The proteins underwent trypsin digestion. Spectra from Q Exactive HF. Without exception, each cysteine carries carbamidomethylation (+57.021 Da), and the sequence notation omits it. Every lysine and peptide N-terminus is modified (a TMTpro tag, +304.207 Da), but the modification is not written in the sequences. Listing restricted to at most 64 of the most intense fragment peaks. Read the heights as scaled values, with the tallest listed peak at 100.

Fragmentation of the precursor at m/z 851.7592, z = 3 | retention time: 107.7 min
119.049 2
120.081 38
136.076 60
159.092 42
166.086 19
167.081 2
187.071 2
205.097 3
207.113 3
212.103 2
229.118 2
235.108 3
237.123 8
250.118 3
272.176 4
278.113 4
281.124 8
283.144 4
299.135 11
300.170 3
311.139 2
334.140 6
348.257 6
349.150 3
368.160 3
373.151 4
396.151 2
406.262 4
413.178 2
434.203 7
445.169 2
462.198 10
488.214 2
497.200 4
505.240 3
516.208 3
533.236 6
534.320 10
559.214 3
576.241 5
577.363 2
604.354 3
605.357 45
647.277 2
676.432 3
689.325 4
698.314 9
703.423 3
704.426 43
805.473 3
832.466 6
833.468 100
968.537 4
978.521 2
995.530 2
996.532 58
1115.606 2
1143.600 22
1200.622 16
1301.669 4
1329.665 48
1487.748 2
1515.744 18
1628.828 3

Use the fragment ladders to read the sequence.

The 3+ precursor ion, m/z 851.7592, has neutral mass 2552.256 Da.

Start at 19.018 (water plus a proton) and follow the y series from the C-terminus:
y1 166.086: +147.068 = F
y2 237.123: +71.037 = A
y? 698.314: +461.191 = an open gap
From the final y ion to the full peptide (MH+): 1854.95 = an open gap

b ions, from the N-terminus, starting at a proton (1.007):
b1 406.262: +405.255 = T with the terminal +304.21
b2 534.320: +128.058 = Q
b3 605.357: +71.037 = A
b4 704.426: +99.069 = V
b5 833.468: +129.042 = E
b6 996.532: +163.064 = Y
b7 1143.600: +147.068 = F
b8 1200.622: +57.022 = G
b9 1329.665: +129.043 = E
b10 1515.744: +186.079 = W
b11 1628.828: +113.084 = L/I

Given the precursor mass, the b ion at 1628.828 and the y ion at 698.314 break bonds that are 227.13 apart: possibly A + R, or L/I + N, or Q + V (order not shown)

These singly charged ions give only part of the sequence: TQAVEYFGEWL{227.13}{461.191}AF. Mass does not tell L from I, so L stands for either.

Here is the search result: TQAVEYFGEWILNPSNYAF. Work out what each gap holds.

The gap of 227.13 is LN, calculated 227.127.
The gap of 461.191 is PSNY, calculated 461.191.
The peptide's calculated mass is 2552.255 Da.

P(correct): 99%
Peaks accounted for:
833.468	b5
136.076	immonium Y
996.532	b6
1329.665	b9
605.357	b3
704.426	b4
159.092	immonium W
120.081	immonium F
1143.600	b7
166.086	y1
1515.744	b10
1200.622	b8
299.135	internal NPS
462.198	internal PSNY
534.320	b2
698.314	y6
237.123	y2
281.124	internal NPS-H2O
334.140	internal FGE
533.236	internal PSNYA
272.176	internal WI-CO
968.537	a6
497.200	y4-NH3
283.144	internal YF-CO
1301.669	a9
373.151	internal GEW
406.262	b1
278.113	internal NY
250.118	internal NY-CO
805.473	a5
205.097	internal FG
207.113	internal YA-CO
1628.828	b11
368.160	internal YFG
676.432	a4
235.108	internal YA
300.170	internal WI
349.150	internal NYA
413.178	internal NPSN
229.118	internal VE
311.139	internal YF
187.071	internal GE
212.103	internal NP
1115.606	a7
1487.748	a10
978.521	b6-H2O
577.363	a3